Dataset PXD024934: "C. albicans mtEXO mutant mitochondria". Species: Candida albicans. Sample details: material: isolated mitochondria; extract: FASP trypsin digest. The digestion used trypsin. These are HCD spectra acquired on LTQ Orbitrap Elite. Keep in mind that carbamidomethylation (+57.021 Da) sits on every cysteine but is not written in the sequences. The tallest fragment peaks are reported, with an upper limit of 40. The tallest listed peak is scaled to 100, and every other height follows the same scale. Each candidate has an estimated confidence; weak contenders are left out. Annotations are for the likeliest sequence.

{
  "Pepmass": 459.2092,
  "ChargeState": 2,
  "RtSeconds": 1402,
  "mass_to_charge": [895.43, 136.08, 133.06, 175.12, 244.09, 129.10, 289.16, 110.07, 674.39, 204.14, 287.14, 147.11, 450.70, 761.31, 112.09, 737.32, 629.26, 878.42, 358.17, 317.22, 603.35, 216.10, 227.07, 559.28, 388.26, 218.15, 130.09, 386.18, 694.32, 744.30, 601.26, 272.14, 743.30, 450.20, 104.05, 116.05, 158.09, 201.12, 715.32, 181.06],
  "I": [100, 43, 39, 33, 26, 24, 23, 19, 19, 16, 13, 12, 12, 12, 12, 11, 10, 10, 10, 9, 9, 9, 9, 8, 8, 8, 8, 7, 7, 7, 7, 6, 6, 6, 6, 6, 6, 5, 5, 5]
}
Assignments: no ion series assigned
Likeliest peptide: not identified